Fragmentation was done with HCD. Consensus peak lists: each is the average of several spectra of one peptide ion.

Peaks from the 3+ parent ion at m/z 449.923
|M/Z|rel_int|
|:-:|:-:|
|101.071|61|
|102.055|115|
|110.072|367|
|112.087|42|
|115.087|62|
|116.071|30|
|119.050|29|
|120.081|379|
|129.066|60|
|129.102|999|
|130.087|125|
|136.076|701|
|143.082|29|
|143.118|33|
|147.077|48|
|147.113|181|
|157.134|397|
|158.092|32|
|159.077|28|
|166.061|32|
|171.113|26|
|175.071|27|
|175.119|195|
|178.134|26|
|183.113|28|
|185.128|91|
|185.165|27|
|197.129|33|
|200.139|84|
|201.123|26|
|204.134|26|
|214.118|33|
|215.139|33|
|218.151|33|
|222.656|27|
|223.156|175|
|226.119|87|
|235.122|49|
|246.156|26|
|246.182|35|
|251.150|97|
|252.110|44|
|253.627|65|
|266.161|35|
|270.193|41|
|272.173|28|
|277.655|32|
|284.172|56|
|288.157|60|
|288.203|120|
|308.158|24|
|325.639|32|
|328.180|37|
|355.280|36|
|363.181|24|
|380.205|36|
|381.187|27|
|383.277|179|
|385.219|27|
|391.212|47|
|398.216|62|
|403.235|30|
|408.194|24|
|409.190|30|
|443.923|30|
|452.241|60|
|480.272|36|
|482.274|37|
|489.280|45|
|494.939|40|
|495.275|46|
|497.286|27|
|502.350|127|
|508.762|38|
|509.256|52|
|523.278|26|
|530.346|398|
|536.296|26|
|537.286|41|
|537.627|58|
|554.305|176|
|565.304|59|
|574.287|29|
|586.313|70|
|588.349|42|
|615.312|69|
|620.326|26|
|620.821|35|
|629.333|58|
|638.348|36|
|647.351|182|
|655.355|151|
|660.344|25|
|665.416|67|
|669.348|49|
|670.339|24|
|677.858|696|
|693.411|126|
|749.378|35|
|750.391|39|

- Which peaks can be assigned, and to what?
  immonium H at 110.072 | immonium R-NH3 at 112.087 | immonium F at 120.081 | y1-H2O at 129.102 | y1-NH3 at 130.087 | immonium Y at 136.076 | y1 at 147.113 | y2-H2O at 266.161 | b2 at 270.193 | y5 2+ at 277.655 | y2 at 284.172 | y6 2+ at 328.180 | a3 at 355.280 | y3-H2O at 380.205 | y3-NH3 at 381.187 | b3 at 383.277 | y3 at 398.216 | internal GVNH at 408.194 | parent-H2O 3+ at 443.923 | y4 at 497.286 | a4 at 502.350 | b4 at 530.346 | y5 at 554.305 | y6 at 655.355 | a5 at 665.416 | b5 at 693.411

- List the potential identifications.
  #1 RILFYTGVNHK (prob. 0.99)

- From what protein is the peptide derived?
  Elongation factor G (fusA, P0A6M8), residues 29 to 39.

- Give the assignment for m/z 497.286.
  Peak at m/z 497.286, assigned y4: the last 4 residues (VNHK), charge 1+.

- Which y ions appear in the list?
  y1, y2, y3, y4, y5 and y6.